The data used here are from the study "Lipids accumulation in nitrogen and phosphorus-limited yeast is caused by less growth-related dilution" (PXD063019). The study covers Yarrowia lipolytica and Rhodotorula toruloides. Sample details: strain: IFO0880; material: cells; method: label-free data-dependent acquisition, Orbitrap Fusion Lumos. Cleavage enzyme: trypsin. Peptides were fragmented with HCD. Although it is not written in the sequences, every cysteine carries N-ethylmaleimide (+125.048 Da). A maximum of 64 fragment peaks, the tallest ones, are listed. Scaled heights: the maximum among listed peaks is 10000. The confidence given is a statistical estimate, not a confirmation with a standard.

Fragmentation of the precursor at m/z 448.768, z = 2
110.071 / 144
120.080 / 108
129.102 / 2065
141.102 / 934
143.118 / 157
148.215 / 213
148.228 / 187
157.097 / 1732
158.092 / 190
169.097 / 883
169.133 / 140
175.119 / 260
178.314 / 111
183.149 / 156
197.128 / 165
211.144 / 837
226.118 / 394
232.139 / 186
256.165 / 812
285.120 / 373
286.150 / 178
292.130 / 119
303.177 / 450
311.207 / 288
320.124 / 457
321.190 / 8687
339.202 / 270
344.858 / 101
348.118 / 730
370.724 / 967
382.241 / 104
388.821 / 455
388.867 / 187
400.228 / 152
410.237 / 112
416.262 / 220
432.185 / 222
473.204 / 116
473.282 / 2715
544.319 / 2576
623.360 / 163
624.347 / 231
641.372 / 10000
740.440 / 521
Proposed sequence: GVVPAGLAGR
Estimated confidence: 99%
Mods: none
Formula: C39H69N13O11
Intensity explained: 87%
Bond coverage: 8 of 9
Observed mass: 895.521 Da
Ions assigned: a2 (129.102) | internal PA-CO (141.102) | b2 (157.097) | y1-NH3 (158.092) | internal PA (169.097) | internal VP-CO (169.133) | y1 (175.119) | internal VP (197.128) | internal PAG (226.118) | y2 (232.139) | b3 (256.165) | y3-NH3 (286.150) | y3 (303.177) | y7^2+ (321.190) | internal PAGL (339.202) | y8^2+ (370.724) | internal PAGLA (410.237) | y4 (416.262) | y5 (473.282) | y6 (544.319) | y7-NH3 (624.347) | y7 (641.372) | y8 (740.440)